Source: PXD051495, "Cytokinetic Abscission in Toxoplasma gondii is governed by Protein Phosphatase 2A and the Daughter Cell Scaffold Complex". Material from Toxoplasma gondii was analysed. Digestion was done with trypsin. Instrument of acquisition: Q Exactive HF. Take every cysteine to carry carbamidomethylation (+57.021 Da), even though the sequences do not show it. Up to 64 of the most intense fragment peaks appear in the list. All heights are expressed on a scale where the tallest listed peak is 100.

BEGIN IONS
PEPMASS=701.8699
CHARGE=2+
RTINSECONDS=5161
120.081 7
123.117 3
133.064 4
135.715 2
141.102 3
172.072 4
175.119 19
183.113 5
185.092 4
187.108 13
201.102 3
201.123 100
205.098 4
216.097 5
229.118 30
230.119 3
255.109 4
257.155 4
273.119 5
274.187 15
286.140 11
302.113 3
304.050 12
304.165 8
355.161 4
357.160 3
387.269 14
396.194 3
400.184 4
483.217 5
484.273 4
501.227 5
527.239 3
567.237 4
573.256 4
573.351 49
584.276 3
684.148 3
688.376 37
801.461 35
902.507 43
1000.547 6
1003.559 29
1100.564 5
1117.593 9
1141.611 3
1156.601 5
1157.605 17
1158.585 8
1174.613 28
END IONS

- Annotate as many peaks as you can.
  201.123 is a2+; 573.351 is y4+; 902.507 is y7+; 688.376 is y5+; 801.461 is y6+; 229.118 is b2+; 1003.559 is y8+; 1174.613 is y10+; 175.119 is y1+; 1157.605 is y10-NH3+; 274.187 is y2+; 387.269 is y3+; 286.140 is b3+; 1117.593 is y9+; 501.227 is b5+; 1100.564 is y9-NH3+; 216.097 is NT internal; 1156.601 is y10-H2O+; 273.119 is GNT internal; 483.217 is b5-H2O+; 172.072 is GN internal; 400.184 is b4+; 255.109 is GNT-H2O internal; 302.113 is DW internal; 584.276 is b6-H2O+

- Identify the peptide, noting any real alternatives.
  DLGNTTLDWIVR - 99%

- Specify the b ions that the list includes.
  b2, b3, b4 and b5.